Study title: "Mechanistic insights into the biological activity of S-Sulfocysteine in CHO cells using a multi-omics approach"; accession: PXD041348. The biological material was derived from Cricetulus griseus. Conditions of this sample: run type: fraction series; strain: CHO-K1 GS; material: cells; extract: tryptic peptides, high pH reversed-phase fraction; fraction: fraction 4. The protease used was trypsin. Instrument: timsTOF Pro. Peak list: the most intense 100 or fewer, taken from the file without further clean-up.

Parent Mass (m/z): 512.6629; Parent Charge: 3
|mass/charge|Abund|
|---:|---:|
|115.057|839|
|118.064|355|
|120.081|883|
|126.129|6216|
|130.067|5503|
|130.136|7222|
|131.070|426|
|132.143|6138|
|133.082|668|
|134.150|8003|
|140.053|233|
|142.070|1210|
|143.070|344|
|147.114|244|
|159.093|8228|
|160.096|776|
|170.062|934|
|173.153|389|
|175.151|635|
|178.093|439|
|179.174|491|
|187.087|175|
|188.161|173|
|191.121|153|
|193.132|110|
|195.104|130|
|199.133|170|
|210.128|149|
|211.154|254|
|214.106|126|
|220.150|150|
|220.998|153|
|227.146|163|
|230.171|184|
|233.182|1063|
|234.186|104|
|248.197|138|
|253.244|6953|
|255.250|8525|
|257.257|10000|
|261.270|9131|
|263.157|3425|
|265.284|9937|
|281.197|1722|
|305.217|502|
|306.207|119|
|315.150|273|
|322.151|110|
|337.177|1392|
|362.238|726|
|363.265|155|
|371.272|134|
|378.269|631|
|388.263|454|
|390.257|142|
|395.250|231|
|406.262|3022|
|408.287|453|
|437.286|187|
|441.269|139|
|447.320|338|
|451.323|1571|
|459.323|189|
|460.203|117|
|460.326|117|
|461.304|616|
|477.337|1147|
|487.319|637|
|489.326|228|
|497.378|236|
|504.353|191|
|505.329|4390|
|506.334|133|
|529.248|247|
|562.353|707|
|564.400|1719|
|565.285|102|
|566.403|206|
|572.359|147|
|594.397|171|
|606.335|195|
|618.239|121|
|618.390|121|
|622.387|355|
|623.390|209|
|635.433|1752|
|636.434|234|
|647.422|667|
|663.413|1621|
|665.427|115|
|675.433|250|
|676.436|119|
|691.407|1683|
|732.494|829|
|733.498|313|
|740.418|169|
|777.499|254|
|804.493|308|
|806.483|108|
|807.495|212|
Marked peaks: reporter ion = 126.129 | reporter ion = 130.136 | reporter ion = 132.143 | reporter ion = 134.150 | Imm-W = 159.093 | Imm-W M+1 = 160.096 | a1 = 378.269 | b1 = 406.262 | y1 = 451.323 | a2 = 477.337 | b2-H2O = 487.319 | b2 = 505.329 | b2 M+1 = 506.334 | y2 = 564.400 | y3 = 635.433 | y3 M+1 = 636.434 | a3 = 663.413 | b3 = 691.407 | y4 = 732.494 | y4 M+1 = 733.498 | b4 = 804.493
Peptide matches:
1) (tmtpro)-TVWLPAIK(tmtpro), 99%
Mods: a TMTpro tag on the N-terminus and a TMTpro tag on K8 | Calculated monoisotopic mass: 1534.9732 Da | Precursor mass error: -4.1 ppm | Residues whose order the peaks leave open: none